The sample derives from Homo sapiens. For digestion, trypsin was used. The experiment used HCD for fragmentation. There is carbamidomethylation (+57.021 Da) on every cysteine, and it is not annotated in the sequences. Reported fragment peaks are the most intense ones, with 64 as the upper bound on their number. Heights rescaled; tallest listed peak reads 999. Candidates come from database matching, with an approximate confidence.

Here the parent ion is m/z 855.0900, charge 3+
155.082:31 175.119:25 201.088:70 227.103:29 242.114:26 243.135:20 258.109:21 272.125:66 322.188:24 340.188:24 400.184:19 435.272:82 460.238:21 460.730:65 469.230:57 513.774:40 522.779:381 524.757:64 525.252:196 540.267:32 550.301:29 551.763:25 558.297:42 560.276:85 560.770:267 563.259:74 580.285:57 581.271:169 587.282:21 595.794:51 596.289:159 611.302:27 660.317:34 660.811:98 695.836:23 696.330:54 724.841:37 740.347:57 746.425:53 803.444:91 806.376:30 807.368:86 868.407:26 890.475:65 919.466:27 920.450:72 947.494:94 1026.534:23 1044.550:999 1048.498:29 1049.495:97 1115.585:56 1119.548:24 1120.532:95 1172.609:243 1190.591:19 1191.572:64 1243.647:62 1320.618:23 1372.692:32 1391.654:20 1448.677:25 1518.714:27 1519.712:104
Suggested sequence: HQN[Deamidated]SLPELEAAEAGAPGSGPVDLFR (confidence 70%); alternatively HQ[Deamidated]NSLPELEAAEAGAPGSGPVDLFR (confidence 30%)
Too few site-determining ions to place the modification firmly.
From protein: Leukocyte receptor cluster member 1 (LENG1, Q96BZ8) | Protein positions: 56-80 | Protein's organism: Homo sapiens
What each peak is for the leading candidate: 155.082: PG internal | 175.119: y1+ | 201.088: EA internal | 227.103: PE internal | 242.114: PGS internal | 243.135: EL internal | 258.109: EAG internal | 272.125: EAA internal | 322.188: y2+ | 340.188: LPE internal | 435.272: y3+ | 460.730: b8++ | 469.230: PELE internal | 513.774: y10-H2O++ | 522.779: y10++ | 525.252: b9++ | 540.267: PELEA internal | 550.301: y4+ | 551.763: b10-H2O++ | 558.297: y11++ | 560.770: b10++ | 563.259: b5-H2O+ | 581.271: b5+ | 587.282: b11-H2O++ | 596.289: b11++ | 611.302: PELEAA internal | 660.317: b6-H2O+ | 660.811: b12++ | 696.330: b13++ | 724.841: b14++ | 746.425: y6+ | 803.444: y7+ | 807.368: b7+ | 890.475: y8+ | 920.450: b8+ | 947.494: y9+ | 1026.534: y10-H2O+ | 1044.550: y10+ | 1049.495: b9+ | 1115.585: y11+ | 1120.532: b10+ | 1172.609: y12+ | 1191.572: b11+ | 1243.647: y13+ | 1320.618: b12+ | 1372.692: y14+ | 1391.654: b13+ | 1448.677: b14+ | 1519.712: b15+